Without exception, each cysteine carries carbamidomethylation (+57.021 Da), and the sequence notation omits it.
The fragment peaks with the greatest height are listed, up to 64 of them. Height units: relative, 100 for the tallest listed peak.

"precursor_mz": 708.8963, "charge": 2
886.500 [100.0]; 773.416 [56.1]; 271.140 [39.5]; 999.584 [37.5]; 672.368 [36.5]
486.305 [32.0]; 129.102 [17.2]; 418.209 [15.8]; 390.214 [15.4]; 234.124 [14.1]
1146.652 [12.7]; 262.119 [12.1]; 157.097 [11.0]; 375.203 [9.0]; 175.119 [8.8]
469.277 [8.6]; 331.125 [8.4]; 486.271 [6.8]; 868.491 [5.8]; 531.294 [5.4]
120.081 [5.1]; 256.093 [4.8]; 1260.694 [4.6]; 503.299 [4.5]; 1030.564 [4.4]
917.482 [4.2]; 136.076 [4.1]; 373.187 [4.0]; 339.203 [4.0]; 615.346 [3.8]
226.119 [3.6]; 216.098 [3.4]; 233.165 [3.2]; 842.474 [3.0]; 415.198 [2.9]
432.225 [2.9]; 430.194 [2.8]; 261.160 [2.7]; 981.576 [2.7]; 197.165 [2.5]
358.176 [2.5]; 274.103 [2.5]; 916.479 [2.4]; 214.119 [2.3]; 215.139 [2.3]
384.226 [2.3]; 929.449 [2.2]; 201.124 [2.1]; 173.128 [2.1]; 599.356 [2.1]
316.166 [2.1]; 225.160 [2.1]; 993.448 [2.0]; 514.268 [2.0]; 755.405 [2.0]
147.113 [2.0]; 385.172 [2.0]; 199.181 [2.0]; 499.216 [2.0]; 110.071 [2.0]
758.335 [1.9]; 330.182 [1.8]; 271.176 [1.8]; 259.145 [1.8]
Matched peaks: no ion series assigned
Leading candidate: unassigned
Observed mass: 1415.778 Da

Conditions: Species of origin: Borreliella burgdorferi. The sample: run type: fraction series; strain: B31-5A4; extract: total proteome, high pH reversed-phase fractionation; fraction: fraction 8.